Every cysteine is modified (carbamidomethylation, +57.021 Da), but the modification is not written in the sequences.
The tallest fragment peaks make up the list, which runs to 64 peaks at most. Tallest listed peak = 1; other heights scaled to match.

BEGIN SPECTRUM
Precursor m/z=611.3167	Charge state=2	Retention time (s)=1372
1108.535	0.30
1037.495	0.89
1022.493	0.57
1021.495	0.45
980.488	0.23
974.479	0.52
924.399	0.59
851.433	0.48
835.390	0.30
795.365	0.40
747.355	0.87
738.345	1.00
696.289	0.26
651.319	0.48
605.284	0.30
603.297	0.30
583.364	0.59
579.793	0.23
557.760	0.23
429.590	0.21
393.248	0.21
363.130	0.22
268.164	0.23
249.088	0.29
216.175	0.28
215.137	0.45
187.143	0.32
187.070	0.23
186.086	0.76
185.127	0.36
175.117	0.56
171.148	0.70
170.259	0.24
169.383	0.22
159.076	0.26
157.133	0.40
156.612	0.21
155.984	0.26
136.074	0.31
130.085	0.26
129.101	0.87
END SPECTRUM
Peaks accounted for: 175.117 [y1+], 651.319 [y5+], 738.345 [y6+], 851.433 [y7+], 980.488 [y8+], 1037.495 [y9+], 1108.535 [y10+], 185.127 [b2+], 157.133 [a2+], 136.074 [Y immonium]
Best match: LAGELSYGQQR
Conf.: 0.99
Other candidates: none
Mass error: +3.2 ppm; Matched intensity: 30%; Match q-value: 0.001; Residues the ladder does not order: Y7-Q10

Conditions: The peptides result from digestion with trypsin. The fragmentation method was HCD, and the measurements were made on Orbitrap Exploris 480.